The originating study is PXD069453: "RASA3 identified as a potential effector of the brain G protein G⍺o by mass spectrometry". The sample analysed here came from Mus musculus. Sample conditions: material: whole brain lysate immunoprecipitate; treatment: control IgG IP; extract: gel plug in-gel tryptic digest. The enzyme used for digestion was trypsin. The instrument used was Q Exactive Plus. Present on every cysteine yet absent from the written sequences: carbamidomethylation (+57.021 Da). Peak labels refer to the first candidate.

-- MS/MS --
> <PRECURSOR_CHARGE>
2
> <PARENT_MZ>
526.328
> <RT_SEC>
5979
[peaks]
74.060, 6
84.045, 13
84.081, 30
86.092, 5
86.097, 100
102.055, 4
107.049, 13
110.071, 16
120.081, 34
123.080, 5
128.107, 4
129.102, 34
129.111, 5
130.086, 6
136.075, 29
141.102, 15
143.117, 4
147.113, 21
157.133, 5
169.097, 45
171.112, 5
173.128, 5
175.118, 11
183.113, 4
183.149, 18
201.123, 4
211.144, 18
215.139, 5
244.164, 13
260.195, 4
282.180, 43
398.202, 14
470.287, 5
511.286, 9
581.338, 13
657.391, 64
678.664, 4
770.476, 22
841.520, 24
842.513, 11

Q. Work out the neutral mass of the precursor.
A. Neutral mass: 1050.641 Da; formula: (m/z − 1.00728) × 2.

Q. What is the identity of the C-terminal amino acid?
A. K (lysine).

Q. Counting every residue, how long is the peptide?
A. 10 residues long.

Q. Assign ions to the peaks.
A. y(1) +K = 147.113 | y(2) +L = 260.195 | y(6) = 657.391 | y(7) +L = 770.476 | y(8) +A = 841.520 | b(2) +LP = 211.144 | b(3) +A = 282.180 | y(1)-H2O = 129.102 | y(1)-NH3 = 130.086 | a(2) = 183.149 | PA-CO internal = 141.102 | PA internal = 169.097 | PTQA internal = 398.202 | PTQAL internal = 511.286 | T immonium = 74.060 | Q-NH3 immonium = 84.045 | K-NH3 immonium = 84.081 | L/I immonium = 86.097

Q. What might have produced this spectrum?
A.
1. LPALPTQALK, 0.99

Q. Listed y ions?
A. y1, y2, y6, y7 and y8.

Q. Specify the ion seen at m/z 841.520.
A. Ion y(8) is the peak at m/z 841.520: the last 8 residues (ALPTQALK), charge 1+.